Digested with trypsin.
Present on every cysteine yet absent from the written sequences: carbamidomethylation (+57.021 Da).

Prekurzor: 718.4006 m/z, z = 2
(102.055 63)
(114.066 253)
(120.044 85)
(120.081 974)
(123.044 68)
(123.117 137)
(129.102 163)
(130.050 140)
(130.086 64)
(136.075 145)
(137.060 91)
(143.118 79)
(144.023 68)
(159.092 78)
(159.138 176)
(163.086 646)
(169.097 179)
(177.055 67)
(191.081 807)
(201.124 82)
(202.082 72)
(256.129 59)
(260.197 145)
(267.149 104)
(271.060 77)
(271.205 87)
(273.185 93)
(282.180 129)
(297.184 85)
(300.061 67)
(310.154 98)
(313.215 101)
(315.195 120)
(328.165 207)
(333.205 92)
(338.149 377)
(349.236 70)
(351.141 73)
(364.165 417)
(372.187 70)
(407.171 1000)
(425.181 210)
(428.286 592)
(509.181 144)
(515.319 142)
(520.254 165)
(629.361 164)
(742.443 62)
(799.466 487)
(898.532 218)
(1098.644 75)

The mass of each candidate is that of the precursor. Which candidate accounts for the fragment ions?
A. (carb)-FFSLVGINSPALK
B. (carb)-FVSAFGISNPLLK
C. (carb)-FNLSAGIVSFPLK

A, peptide (carb)-FFSLVGINSPALK. Matching the b and y ions to the spectrum gives 11 for A, 2 for B and 2 for C.

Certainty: 90%
Fragment annotation:
- 120.081: imm(F)
- 129.102: y1-H2O+
- 130.086: y1-NH3+
- 163.086: a1+
- 169.097: int PA
- 191.081: b1+
- 201.124: int SL
- 202.082: int NS
- 256.129: int SPA
- 260.197: y2+
- 282.180: int PAL
- 310.154: a2+
- 338.149: b2+
- 372.187: int GINS
- 407.171: b3-H2O+
- 425.181: b3+
- 428.286: y4+
- 515.319: y5+
- 520.254: b4-H2O+
- 629.361: y6+
- 742.443: y7+
- 799.466: y8+
- 898.532: y9+
- 1098.644: y11+